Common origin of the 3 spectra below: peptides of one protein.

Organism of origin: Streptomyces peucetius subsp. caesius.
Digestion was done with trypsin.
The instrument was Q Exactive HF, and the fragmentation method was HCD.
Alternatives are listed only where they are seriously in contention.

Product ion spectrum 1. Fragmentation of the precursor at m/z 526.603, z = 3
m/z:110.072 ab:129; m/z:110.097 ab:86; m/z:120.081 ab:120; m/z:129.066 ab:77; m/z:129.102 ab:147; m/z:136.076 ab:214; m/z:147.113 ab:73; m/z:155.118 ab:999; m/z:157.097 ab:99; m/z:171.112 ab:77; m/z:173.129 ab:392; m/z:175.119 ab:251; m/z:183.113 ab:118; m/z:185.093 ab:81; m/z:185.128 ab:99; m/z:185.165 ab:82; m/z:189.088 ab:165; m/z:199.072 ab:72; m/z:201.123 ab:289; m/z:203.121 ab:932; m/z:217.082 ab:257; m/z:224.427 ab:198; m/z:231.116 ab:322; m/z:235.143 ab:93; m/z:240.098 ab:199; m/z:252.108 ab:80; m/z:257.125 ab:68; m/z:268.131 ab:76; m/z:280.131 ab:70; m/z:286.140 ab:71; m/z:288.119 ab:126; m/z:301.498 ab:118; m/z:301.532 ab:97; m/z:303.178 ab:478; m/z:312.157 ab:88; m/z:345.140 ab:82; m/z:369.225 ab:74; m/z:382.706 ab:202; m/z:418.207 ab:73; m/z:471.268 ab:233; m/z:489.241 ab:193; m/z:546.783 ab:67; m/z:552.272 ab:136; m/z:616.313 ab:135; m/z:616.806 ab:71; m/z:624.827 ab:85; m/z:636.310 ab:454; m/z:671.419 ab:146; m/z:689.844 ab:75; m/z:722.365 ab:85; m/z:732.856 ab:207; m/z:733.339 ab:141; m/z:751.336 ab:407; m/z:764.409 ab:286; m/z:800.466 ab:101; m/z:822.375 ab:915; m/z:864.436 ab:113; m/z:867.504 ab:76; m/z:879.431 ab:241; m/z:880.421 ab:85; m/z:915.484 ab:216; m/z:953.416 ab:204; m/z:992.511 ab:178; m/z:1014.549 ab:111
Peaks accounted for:
* 147.113 = y1 +K
* 764.409 = y6
* 382.706 = y6++
* 879.431 = y7 +D
* 992.511 = y8 +L
* 624.827 = y10++ +QQ
* 732.856 = y12++ +SE
* 201.123 = b2 +LS
* 129.102 = y1-H2O
* 552.272 = y9-NH3++
* 616.313 = y10-NH3++
* 183.113 = b2-H2O
* 312.157 = b3-H2O
* 173.129 = a2
* 286.140 = int(LDG)
* 345.140 = int(SEQ)
* 120.081 = imm. F
Peptide: LSEQQLDGFRQEK
Probability: 99%
Next best: none

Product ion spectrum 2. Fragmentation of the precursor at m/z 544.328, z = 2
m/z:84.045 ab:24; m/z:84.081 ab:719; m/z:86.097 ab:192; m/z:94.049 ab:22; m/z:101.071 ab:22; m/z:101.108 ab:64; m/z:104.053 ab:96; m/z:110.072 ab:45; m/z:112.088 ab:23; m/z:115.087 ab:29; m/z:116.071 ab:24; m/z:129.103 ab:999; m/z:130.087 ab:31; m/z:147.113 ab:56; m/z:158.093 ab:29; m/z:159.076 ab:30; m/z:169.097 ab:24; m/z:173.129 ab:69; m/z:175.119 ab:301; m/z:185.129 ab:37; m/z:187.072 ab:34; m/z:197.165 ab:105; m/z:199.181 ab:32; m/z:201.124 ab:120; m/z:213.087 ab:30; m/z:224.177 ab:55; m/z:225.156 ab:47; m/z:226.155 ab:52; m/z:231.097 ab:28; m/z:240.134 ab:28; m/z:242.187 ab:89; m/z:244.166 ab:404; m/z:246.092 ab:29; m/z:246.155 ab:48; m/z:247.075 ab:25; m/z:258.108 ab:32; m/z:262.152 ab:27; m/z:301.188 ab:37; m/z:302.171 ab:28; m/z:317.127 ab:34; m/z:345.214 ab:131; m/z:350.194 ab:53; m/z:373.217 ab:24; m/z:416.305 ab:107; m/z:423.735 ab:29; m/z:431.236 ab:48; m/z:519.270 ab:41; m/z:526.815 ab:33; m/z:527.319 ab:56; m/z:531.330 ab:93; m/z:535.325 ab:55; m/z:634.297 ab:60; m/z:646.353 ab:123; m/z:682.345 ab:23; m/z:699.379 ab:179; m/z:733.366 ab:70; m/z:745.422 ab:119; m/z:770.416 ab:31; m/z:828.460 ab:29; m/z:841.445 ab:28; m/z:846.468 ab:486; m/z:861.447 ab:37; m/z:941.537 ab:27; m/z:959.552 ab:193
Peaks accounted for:
* 175.119 = y1 +R
* 531.330 = y4 +DLK
* 646.353 = y5 +D
* 745.422 = y6 +V
* 373.217 = y6++
* 846.468 = y7 +T
* 423.735 = y7++
* 959.552 = y8 +L
* 242.187 = b2 +KL
* 158.093 = y1-NH3
* 828.460 = y7-H2O
* 941.537 = y8-H2O
* 224.177 = b2-H2O
* 101.108 = a1
* 535.325 = precursor-H2O++
* 84.081 = imm. K-NH3
* 86.097 = imm. L/I
* 112.088 = imm. R-NH3
Peptide: KLTVDDLKR
Probability: 99%
Next best: none

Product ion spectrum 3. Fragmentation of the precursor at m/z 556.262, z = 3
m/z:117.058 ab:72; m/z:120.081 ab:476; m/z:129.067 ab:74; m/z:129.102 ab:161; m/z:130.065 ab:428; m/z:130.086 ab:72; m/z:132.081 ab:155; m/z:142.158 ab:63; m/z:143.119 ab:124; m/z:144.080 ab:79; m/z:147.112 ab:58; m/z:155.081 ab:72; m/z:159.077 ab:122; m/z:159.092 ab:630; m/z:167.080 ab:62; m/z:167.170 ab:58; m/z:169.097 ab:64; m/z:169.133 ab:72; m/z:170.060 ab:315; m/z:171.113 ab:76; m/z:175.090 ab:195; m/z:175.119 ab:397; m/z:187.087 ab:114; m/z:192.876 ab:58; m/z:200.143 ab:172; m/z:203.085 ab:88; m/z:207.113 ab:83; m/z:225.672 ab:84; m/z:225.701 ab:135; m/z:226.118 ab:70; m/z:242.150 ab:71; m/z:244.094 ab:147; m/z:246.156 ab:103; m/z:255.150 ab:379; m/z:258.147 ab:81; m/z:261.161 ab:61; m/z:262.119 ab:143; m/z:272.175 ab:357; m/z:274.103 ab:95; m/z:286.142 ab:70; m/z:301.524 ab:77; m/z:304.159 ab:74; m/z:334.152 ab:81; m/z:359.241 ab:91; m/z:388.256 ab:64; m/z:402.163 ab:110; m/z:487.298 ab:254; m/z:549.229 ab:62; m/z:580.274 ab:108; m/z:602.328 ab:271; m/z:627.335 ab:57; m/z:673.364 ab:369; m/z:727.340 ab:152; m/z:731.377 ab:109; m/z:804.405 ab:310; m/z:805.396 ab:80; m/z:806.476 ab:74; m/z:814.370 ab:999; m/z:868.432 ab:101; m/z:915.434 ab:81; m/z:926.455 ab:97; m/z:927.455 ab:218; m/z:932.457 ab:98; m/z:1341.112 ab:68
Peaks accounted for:
* 175.119 = y1 +R
* 246.156 = y2 +A
* 359.241 = y3 +L
* 487.298 = y4 +Q
* 602.328 = y5 +D
* 673.364 = y6 +A
* 804.405 = y7 +M
* 932.457 = y8 +Q
* 159.077 = b2 +TG
* 274.103 = b3 +D
* 402.163 = b4 +Q
* 549.229 = b5 +F
* 915.434 = y8-NH3
* 120.081 = imm. F
* 159.092 = imm. W
Peptide: TGDQFWQMADQLAR
Probability: 99%
Next best: none

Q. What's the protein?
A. Pyruvate dehydrogenase E1 component (aceE, A0ABY6I4J5).

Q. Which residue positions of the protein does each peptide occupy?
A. LSEQQLDGFRQEK (170-182), KLTVDDLKR (426-434), TGDQFWQMADQLAR (624-637).

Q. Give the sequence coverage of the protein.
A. The coverage comes to 36 of 910 residues, or 4%.